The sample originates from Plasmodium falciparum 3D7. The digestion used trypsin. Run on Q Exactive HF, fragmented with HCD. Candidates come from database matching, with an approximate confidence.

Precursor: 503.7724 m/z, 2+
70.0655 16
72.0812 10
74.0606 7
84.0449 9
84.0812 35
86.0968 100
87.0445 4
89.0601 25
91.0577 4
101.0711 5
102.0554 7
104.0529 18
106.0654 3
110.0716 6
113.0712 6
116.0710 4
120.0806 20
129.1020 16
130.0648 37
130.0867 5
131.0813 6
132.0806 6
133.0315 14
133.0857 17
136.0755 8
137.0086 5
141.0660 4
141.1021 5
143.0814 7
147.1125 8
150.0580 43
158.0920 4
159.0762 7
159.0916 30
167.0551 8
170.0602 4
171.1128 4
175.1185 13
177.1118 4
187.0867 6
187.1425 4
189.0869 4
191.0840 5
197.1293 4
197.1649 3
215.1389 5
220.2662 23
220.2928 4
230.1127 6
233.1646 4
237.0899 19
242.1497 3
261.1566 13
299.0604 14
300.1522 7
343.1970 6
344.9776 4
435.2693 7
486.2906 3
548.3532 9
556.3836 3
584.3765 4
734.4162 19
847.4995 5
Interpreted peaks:
74.0606,immonium T
84.0449,immonium Q-NH3
84.0812,immonium K-NH3
86.0968,immonium L/I
101.0711,immonium Q
104.0529,immonium M
150.0580,y1
159.0916,immonium W
237.0899,y2
343.1970,TQL internal
556.3836,a5
584.3765,b5
Shortlist:
1) KTQLLWSM (confidence 0.45)
Precursor neutral mass: 1005.530 Da